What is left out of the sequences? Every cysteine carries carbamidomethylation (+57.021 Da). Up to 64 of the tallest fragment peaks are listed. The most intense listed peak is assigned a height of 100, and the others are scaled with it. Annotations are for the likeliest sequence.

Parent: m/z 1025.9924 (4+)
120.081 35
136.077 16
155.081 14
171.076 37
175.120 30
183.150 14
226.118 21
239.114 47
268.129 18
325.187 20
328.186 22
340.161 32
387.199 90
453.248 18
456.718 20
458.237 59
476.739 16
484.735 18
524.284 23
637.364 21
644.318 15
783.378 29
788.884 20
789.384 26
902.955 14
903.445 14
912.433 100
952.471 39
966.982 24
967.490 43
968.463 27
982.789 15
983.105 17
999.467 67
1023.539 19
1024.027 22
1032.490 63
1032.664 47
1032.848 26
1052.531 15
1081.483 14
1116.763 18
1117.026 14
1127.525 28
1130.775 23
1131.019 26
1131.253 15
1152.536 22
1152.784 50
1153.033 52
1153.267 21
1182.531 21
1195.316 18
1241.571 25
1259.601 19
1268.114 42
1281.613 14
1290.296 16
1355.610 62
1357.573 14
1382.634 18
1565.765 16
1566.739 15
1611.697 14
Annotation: 175.12 [y1 +R] | 387.20 [y3 +PD] | 458.24 [y4 +A] | 644.32 [y5 +W] | 912.43 [y8 +PGN] | 456.72 [y8++] | 999.47 [y9 +S] | 1127.53 [y10 +Q] | 1241.57 [y11 +N] | 1355.61 [y12 +N] | 1565.77 [y14 +PI] | 783.38 [y14++] | 239.11 [b2 +TH] | 340.16 [b3 +T] | 453.25 [b4 +I] | 524.28 [b5 +A] | 637.36 [b6 +I] | 902.96 [b16++] | 966.98 [b18++ +GA] | 1023.54 [b19++ +L] | 1268.11 [b24++] | 1281.61 [b12-NH3] | 1259.60 [b24-NH3++] | 155.08 [int PG] | 325.19 [int NPI] | 120.08 [imm. F] | 967.49 [b18++ iso1]
Possible peptides:
  THTIAINNANTFQHQLGALGCSANPINNQSPGNWAPDR selected as M+1 - doubtful, 35%
  THTIAINNAN(+0.98)TFQHQLGALGCSANPINNQSPGNWAPDR - doubtful, 15%
  THTIAINN(+0.98)ANTFQHQLGALGCSANPINNQSPGNWAPDR - doubtful, 10%
  THTIAIN(+0.98)NANTFQHQLGALGCSANPINNQSPGNWAPDR - doubtful, 10%

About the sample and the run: Protease for the digest: trypsin. Tandem mass spectra were obtained on LTQ Orbitrap Velos.